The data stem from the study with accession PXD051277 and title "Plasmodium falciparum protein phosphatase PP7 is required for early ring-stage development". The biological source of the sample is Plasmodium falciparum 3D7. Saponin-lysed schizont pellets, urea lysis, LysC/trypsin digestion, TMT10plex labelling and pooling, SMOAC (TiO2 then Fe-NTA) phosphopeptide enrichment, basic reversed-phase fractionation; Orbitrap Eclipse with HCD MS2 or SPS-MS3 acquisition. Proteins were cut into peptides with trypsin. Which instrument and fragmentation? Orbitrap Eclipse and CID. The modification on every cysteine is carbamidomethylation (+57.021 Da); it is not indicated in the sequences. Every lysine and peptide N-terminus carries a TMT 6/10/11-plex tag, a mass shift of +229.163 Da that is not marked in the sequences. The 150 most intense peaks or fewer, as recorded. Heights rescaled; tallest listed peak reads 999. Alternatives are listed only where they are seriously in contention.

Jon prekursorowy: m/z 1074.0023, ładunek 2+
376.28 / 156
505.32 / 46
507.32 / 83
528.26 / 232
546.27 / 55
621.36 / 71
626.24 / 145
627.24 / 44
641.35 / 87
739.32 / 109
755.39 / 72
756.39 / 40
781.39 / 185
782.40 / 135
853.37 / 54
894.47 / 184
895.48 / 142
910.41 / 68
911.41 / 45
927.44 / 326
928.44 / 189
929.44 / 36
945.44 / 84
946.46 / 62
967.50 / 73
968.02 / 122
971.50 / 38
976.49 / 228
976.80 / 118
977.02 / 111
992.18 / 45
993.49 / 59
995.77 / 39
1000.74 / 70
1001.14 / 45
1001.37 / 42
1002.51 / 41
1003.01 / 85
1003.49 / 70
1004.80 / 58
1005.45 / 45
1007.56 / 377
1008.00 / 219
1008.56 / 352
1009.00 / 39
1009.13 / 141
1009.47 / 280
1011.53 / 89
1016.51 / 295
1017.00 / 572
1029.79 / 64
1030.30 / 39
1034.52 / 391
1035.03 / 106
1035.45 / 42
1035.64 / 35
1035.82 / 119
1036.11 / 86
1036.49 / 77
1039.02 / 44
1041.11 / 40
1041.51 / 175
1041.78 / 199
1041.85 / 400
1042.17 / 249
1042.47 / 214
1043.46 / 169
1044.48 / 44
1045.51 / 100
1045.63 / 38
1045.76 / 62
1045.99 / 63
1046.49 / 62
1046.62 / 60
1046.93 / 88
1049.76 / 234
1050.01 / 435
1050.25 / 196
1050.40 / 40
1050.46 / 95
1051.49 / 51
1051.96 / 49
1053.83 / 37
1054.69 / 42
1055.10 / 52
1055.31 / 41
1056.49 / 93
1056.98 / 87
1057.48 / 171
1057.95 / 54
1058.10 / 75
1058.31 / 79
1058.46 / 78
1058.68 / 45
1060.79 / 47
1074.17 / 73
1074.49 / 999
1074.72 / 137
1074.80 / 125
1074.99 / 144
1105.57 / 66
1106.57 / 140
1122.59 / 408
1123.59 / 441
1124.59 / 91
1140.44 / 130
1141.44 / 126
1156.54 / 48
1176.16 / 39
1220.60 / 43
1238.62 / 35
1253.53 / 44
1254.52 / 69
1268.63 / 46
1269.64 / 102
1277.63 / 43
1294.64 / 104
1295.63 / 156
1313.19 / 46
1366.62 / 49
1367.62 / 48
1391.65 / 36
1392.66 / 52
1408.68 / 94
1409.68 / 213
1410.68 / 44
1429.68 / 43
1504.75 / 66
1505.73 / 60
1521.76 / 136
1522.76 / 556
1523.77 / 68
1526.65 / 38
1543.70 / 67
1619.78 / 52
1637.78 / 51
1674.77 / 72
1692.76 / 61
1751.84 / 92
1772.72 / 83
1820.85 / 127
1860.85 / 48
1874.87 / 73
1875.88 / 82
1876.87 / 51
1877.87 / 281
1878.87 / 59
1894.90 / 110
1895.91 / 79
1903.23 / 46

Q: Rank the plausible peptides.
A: S[+79.9663]NDINGDDILCNMK
Probability: 99%

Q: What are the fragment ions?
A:
1123.59,y7 iso1
1122.59,y7
1007.56,y6
1008.56,y6 iso1
927.44,b7-98
528.26,b3-98
1042.47,b8-98
928.44,b7-98 iso1
781.39,y4
894.47,y5
1043.46,b8-98 iso1
1295.63,y9 iso1
376.28,y1
626.24,b3
895.48,y5 iso1
1521.76,y11
782.40,y4 iso1
1140.44,b8
1141.44,b8 iso1
739.32,b4
1294.64,y9
1408.68,y10
1124.59,y7 iso2
641.35,b4-98
507.32,y2
755.39,b5-98
621.36,y3
1504.75,y11-17
853.37,b5
1392.66,y10-17 iso1
1619.78,y12-17
1366.62,b10
1367.62,b10 iso1
1268.63,b10-98
1253.53,b9
627.24,b3 iso1
1220.60,y8-17
756.39,b5-98 iso1
1526.65,b11
929.44,b7-98 iso2
1391.65,y10-17